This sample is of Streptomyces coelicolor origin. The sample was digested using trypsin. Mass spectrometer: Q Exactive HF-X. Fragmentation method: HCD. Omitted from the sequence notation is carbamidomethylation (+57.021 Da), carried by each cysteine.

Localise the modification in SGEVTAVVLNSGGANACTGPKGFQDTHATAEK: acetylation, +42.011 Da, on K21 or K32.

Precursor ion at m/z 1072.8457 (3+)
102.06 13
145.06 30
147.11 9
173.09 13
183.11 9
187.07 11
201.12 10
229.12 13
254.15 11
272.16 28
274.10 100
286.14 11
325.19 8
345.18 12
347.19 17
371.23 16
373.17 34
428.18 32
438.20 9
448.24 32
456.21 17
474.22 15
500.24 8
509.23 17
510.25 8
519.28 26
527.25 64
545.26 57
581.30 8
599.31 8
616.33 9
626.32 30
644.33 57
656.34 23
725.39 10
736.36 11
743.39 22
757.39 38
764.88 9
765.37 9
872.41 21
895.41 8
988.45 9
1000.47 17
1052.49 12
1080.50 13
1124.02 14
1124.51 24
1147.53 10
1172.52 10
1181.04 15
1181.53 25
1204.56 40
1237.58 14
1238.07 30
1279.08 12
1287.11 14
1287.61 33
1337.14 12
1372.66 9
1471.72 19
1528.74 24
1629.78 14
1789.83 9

y4 at 448.24, y7 at 757.39 and y11 at 1204.56 will fit K21 but will not fit K32. It is on K21, making the peptide SGEVTAVVLNSGGANACTGPK(+42.01)GFQDTHATAEK.

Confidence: firm
Peak assignments: E immonium (102.06), b2 (145.06), y1 (147.11), int TA (173.09), int VT-H2O (183.11), int GE (187.07), int VT (201.12), int EV (229.12), int VTA-H2O (254.15), int VTA (272.16), b3 (274.10), int GEV (286.14), int GPK(+42.01) (325.19), a4 (345.18), y3 (347.19), int VTAV (371.23), b4 (373.17), y4 (448.24), b5-H2O (456.21), b5 (474.22), y5 (519.28), b6-H2O (527.25), b6 (545.26), a7 (616.33), b7-H2O (626.32), b7 (644.33), y6 (656.34), b8-H2O (725.39), y13++ (736.36), b8 (743.39), y7 (757.39), y14++ (764.88), y14++ iso1 (765.37), y8 (872.41), y16++ (895.41), y9 (1000.47), y21++ (1080.50), y22++ (1124.02), y10 (1147.53), y23-NH3++ (1172.52), y23++ (1181.04), y23++ iso1 (1181.53), y11 (1204.56), y25++ (1287.11), y25++ iso1 (1287.61), y13 (1471.72), y14 (1528.74), y15 (1629.78), y16 (1789.83)